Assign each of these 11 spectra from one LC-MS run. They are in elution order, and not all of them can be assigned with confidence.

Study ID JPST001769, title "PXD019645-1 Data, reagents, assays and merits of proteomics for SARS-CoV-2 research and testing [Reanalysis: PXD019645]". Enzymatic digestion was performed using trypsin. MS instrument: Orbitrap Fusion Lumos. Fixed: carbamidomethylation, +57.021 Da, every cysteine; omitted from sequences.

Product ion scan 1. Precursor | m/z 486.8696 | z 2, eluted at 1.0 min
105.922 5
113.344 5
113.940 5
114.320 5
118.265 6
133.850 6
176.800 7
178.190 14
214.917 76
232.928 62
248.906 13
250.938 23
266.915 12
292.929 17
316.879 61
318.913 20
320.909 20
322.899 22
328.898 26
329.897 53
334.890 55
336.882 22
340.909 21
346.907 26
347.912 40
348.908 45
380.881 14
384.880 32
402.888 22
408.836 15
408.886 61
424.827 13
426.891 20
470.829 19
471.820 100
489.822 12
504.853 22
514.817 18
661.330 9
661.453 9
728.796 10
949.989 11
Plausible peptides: unidentified

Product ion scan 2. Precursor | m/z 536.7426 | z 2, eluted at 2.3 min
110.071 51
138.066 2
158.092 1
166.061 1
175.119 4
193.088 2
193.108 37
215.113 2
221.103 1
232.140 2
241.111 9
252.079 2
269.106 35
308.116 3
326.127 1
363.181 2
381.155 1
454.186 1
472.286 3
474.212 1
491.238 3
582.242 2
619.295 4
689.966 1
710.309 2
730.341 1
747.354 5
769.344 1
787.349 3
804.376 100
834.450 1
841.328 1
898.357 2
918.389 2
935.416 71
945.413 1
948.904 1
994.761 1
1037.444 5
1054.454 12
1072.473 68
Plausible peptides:
1. HMGQQQMGR (secure, 99%)
Precursor error: +0.4 ppm; Order taken from the database: none
Peaks accounted for: 804.38 = y7 | 935.42 = y8 | 1072.47 = p | 110.07 = immonium H | 269.11 = b2 | 241.11 = a2 | 747.35 = y6 | 619.30 = y5 | 175.12 = y1 | 787.35 = y7-NH3 | 308.12 = b3-H2O | 491.24 = y4 | 232.14 = y2 | 363.18 = y3 | 582.24 = b5 | 898.36 = b8 | 918.39 = y8-NH3 | 215.11 = y2-NH3 | 158.09 = y1-NH3 | 326.13 = b3 | 454.19 = b4 | 474.21 = y4-NH3

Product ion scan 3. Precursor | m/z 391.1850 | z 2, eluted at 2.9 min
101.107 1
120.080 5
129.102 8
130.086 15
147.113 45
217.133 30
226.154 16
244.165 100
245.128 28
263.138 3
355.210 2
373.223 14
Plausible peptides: no confident match

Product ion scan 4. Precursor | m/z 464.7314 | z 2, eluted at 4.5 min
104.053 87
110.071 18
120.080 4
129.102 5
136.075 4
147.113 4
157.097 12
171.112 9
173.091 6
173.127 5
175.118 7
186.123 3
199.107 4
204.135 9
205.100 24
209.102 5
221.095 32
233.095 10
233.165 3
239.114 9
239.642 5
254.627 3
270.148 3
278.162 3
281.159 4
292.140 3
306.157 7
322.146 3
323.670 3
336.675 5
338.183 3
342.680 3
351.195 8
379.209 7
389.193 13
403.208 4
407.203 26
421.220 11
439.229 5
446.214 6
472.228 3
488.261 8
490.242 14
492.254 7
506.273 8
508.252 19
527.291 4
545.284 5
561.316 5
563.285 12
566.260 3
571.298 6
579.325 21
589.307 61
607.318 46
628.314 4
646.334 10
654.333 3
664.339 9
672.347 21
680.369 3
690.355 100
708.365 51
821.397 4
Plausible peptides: no confident match

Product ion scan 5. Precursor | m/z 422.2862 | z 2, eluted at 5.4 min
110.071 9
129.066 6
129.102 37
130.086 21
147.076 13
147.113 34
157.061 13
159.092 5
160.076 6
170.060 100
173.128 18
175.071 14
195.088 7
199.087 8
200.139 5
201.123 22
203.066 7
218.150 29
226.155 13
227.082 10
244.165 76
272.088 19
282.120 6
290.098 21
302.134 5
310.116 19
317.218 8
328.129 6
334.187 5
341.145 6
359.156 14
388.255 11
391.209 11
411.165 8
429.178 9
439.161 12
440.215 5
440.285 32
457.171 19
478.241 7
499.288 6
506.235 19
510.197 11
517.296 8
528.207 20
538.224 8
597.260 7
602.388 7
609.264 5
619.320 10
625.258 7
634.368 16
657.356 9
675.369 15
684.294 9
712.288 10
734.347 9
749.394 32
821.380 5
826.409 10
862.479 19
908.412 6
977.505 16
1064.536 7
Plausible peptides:
1. KITLAVAK (probable, 90%)
Precursor error: -1.3 ppm; Order taken from the database: K1-I2, T3-L4
Peaks accounted for: 129.10 = y1-H2O | 147.11 = y1 | 218.15 = y2 | 201.12 = y2-NH3 | 130.09 = y1-NH3 | 388.26 = y4 | 317.22 = y3 | 602.39 = y6 | 200.14 = y2-H2O

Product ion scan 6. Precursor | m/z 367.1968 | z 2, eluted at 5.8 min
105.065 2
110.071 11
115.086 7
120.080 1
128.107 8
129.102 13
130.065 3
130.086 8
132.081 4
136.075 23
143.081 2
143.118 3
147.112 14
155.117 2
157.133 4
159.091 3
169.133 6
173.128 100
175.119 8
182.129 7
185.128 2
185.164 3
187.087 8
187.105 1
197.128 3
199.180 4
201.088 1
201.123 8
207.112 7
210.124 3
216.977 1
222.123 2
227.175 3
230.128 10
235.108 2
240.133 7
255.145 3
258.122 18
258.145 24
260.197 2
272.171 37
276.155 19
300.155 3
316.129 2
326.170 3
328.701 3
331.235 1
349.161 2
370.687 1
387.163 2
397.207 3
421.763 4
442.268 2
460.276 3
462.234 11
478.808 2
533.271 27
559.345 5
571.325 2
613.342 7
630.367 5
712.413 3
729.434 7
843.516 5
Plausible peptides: no confident match

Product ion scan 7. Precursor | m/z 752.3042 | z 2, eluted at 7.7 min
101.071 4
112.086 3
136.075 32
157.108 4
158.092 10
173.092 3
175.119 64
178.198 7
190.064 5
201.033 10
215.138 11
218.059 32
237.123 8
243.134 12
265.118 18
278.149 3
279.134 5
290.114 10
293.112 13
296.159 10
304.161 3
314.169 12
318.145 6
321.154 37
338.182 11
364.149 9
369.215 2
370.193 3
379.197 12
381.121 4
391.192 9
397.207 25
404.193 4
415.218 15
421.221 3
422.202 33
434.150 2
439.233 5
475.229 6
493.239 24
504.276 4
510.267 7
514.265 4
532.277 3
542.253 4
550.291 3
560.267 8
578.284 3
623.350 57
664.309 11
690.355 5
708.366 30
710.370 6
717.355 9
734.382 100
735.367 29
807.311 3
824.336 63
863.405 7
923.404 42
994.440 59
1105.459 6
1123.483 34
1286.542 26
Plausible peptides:
1. GCYEAVCCLSER (secure, 99%)
Precursor error: -0.9 ppm; Order taken from the database: G1-C2
Peaks accounted for: 175.12 = y1 | 824.34 = y6 | 994.44 = y8 | 923.40 = y7 | 1123.48 = y9 | 218.06 = b2 | 136.08 = immonium Y | 1286.54 = y10 | 265.12 = YE-CO internal | 293.11 = YE internal | 664.31 = y5 | 158.09 = y1-NH3 | 391.19 = y3 | 364.15 = YEA internal | 190.06 = a2 | 381.12 = b3 | 157.11 = y1-H2O | 504.28 = y4 | 807.31 = y6-NH3 | 112.09 = immonium R-NH3 | 304.16 = y2 | 434.15 = CCL internal

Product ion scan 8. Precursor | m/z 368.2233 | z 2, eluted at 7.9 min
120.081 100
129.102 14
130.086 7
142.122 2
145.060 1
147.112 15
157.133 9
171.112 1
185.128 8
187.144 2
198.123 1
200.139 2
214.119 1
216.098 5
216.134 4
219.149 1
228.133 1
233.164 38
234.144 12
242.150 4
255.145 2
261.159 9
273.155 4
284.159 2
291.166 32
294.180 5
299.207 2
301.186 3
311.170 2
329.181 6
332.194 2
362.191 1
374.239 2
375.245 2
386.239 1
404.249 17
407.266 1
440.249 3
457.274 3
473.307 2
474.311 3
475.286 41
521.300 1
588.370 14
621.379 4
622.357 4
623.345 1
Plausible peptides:
1. FLALGSK (uncertain, 45%)
2. FIALGSK (uncertain, 45%)
The sequence fits with Ile and with Leu.
Peaks accounted for, taking the likeliest candidate: 120.08 = immonium F | 475.29 = y5 | 233.16 = a2 | 291.17 = y3 | 404.25 = y4 | 147.11 = y1 | 588.37 = y6 | 129.10 = y1-H2O | 234.14 = y2 | 261.16 = b2 | 157.13 = LA-CO internal | 185.13 = LA internal | 130.09 = y1-NH3 | 329.18 = ALGS internal | 216.13 = y2-H2O | 273.16 = y3-H2O | 242.15 = ALG internal | 457.27 = y5-H2O | 332.19 = b3 | 386.24 = y4-H2O | 145.06 = GS internal | 171.11 = LG internal

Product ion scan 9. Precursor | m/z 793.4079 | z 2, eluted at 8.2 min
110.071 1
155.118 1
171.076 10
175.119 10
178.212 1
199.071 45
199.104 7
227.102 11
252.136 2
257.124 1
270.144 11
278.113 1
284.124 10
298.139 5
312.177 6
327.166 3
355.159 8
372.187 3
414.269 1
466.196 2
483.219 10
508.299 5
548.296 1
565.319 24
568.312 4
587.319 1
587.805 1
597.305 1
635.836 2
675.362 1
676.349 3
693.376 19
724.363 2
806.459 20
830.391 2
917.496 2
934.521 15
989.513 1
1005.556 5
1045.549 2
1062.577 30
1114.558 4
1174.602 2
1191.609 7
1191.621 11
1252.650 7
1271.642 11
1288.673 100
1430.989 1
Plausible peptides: no reliable match

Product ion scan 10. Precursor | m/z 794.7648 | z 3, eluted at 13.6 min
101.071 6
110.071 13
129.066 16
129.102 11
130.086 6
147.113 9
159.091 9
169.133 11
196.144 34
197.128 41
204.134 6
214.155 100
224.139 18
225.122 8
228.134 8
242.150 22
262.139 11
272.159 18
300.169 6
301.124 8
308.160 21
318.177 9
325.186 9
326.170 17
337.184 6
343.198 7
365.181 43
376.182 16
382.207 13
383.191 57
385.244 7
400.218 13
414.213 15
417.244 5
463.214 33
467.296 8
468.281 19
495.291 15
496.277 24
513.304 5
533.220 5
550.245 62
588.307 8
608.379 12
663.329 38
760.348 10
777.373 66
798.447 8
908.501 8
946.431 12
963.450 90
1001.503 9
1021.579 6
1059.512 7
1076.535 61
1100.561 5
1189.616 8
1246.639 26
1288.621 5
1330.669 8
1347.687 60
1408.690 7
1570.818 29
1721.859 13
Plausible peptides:
1. EPLLNHLSDVHNGIAELLVNGK (uncertain, 60%)
2. something unlisted (uncertain, 40%)
Peaks accounted for: 400.22 = y4-NH3 | 110.07 = immonium H | 1721.86 = b16-H2O | 129.10 = y1-H2O | 318.18 = y3 | 147.11 = y1 | 1001.50 = b9-H2O | 1408.69 = b13-H2O | 130.09 = y1-NH3 | 204.13 = y2 | 513.30 = y5-NH3 | 417.24 = y4
Probable second peptide in the scan: QITGLLWNLSSNDK, 2+, precursor 794.92. Ions: 242.15 = b2 | 262.14 = y2 | 343.20 = b3 | 376.18 = y3 | 463.21 = y4 | 550.25 = y5 | 663.33 = y6 | 777.37 = y7 | 963.45 = y8 | 1076.54 = y9 | 1189.62 = y10 | 1246.64 = y11 | 1347.69 = y12

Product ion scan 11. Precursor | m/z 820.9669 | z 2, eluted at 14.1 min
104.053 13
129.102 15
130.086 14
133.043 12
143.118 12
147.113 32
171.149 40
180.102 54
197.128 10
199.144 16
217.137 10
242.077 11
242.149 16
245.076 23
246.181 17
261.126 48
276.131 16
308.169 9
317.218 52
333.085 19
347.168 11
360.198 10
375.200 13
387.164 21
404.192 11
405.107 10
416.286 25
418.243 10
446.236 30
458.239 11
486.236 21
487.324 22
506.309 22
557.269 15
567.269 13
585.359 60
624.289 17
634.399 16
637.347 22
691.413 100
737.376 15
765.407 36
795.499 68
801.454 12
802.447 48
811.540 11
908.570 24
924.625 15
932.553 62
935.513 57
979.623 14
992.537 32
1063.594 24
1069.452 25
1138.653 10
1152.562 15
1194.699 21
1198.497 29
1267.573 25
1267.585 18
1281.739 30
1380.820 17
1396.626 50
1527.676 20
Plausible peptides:
1. LM(+15.99)VSGSAALPLPVLEK (secure, 99%)
Precursor error: -1.6 ppm; Order taken from the database: L1-M2, G5-A7, P10-L11, P12-E15
Peaks accounted for: 795.50 = y7 | 585.36 = y5 | 261.13 = b2 | 147.11 = y1 | 1281.74 = y13 | 908.57 = y8 | 486.24 = b5-H2O | 1194.70 = y12 | 1380.82 = y14 | 129.10 = y1-H2O | 979.62 = y9 | 130.09 = y1-NH3 | 104.05 = immonium M | 360.20 = b3 | 197.13 = b2-CH4SO